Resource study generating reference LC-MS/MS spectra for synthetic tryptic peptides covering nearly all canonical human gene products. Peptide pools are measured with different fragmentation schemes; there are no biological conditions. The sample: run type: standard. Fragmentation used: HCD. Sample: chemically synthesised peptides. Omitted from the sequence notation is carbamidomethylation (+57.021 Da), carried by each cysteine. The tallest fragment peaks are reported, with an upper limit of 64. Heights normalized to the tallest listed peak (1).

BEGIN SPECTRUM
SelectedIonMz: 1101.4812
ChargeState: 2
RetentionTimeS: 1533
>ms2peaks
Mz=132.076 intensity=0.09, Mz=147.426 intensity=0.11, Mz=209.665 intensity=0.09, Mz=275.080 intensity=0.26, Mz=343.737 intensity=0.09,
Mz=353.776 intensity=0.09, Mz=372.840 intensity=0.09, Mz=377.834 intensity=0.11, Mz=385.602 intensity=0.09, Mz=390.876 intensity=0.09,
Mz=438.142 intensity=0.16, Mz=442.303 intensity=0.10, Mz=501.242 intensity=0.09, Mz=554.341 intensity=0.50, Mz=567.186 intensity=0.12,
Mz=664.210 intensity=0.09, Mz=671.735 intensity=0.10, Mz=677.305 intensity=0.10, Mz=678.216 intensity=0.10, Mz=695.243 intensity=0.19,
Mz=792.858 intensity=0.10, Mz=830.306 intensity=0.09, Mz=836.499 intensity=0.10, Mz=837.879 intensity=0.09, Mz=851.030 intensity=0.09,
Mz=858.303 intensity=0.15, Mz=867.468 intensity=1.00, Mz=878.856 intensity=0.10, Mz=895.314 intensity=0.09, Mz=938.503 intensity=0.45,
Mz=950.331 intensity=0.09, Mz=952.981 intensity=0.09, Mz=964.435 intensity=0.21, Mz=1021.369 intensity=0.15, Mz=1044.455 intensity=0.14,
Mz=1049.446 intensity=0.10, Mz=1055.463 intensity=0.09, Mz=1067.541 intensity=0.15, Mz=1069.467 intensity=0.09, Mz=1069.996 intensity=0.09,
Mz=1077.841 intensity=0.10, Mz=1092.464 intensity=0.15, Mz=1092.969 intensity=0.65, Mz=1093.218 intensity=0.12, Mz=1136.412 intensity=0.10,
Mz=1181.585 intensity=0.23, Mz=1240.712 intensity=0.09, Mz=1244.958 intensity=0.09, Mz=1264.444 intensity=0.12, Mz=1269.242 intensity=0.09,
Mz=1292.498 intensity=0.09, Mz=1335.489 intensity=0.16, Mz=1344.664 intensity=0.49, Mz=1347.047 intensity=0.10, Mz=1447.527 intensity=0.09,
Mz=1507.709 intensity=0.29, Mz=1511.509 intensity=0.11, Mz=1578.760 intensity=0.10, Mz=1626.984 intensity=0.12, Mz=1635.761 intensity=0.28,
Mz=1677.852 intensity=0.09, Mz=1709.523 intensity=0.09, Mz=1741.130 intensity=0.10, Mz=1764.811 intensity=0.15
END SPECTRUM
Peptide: NCYEGAYYNEAPSEPRPGK (0.99)
Precursor mass error: -0.2 ppm; Matched intensity: 62%
Peaks accounted for: 554.341 is y5, 867.468 is y8, 938.503 is y9, 1067.541 is y10, 1181.585 is y11, 1344.664 is y12, 1507.709 is y13, 1578.760 is y14, 1635.761 is y15, 1764.811 is y16, 964.435 is y17++, 1044.455 is y18++, 275.080 is b2, 438.142 is b3, 567.186 is b4, 695.243 is b6, 858.303 is b7, 1021.369 is b8, 1264.444 is b10, 1335.489 is b11, 678.216 is b6-NH3, 830.306 is a7, 1092.464 is parent-H2O++, 1092.969 is parent-NH3++